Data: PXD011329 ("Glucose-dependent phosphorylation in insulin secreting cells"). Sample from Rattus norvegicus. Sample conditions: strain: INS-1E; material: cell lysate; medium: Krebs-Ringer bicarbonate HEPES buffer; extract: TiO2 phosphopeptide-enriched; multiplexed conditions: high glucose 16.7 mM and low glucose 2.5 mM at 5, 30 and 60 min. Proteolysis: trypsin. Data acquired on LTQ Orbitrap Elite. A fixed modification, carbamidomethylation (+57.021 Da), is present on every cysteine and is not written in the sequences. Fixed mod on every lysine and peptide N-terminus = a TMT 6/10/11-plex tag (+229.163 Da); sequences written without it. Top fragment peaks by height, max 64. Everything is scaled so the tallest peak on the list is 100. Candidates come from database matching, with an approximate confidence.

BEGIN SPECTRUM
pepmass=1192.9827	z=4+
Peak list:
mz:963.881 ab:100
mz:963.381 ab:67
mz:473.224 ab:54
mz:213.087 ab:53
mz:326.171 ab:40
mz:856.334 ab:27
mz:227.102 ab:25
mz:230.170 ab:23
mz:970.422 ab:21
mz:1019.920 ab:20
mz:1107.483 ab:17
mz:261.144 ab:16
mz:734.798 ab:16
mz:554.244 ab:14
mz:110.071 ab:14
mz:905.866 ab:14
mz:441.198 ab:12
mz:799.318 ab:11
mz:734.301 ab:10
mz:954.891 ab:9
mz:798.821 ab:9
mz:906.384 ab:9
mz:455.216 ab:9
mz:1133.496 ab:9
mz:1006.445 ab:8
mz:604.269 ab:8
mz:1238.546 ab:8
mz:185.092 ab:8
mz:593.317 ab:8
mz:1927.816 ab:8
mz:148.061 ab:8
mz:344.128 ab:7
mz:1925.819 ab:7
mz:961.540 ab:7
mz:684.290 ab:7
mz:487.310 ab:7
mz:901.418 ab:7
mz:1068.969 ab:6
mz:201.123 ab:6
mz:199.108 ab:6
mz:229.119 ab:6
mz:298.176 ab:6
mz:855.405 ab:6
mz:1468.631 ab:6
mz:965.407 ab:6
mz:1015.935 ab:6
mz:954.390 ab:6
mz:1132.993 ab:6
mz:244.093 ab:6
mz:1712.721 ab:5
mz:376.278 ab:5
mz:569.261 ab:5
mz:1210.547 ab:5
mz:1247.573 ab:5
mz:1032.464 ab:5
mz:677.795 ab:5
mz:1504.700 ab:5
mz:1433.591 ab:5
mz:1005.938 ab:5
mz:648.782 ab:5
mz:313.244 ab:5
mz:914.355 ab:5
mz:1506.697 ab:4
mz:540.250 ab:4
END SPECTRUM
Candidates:
1. FSEMMDHMGGDEDVDLPEVDGADDDSQDS[+79.9663]DDEKMPDLE | 50%
2. FSEMMDHMGGDEDVDLPEVDGADDDS[+79.9663]QDSDDEKMPDLE | 35%
The site of the modification is ambiguous.
Peak identities for the first candidate:
963.881: b15 2+ isotope
963.381: b15 2+
473.224: y4
213.087: PD internal
326.171: DLP internal
856.334: b13 2+
227.102: PE internal
230.170: tag ion
970.422: b6
1019.920: b16 2+
1107.483: b7
261.144: y2
734.798: b11 2+ isotope
554.244: b7 2+
110.071: immonium H
905.866: b14 2+
441.198: PEVD internal
799.318: b12 2+ isotope
734.301: b11 2+
954.891: b15-H2O 2+ isotope
798.821: b12 2+
455.216: y4-H2O
604.269: y5
185.092: PD-CO internal
593.317: b3
148.061: y1
344.128: MPD internal
961.540: y6
487.310: EK internal
201.123: DL-CO internal
199.108: PE-CO internal
229.119: DL internal
855.405: b5
954.390: b15-H2O 2+
244.093: QD internal
1712.721: y12-H2O
569.261: PEVDGA internal